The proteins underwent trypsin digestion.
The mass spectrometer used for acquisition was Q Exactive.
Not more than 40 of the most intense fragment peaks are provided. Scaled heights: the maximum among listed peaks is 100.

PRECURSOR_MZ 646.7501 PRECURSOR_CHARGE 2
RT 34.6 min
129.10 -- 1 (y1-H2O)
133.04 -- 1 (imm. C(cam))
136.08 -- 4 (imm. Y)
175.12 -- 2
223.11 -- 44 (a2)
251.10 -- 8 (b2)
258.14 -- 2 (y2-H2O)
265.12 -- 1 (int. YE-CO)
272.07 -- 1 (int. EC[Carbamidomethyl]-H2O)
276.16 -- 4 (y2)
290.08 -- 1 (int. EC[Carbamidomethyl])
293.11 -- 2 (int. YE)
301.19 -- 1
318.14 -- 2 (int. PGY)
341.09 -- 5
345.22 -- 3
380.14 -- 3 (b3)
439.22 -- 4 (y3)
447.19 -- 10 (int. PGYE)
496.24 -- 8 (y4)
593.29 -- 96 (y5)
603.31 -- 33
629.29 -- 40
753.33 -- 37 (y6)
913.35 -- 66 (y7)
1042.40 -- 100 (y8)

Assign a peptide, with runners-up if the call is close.
SYEC[Carbamidomethyl]C[Carbamidomethyl]PGYEK
Chance of being right: 0.99

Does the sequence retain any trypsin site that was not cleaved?
No missed sites.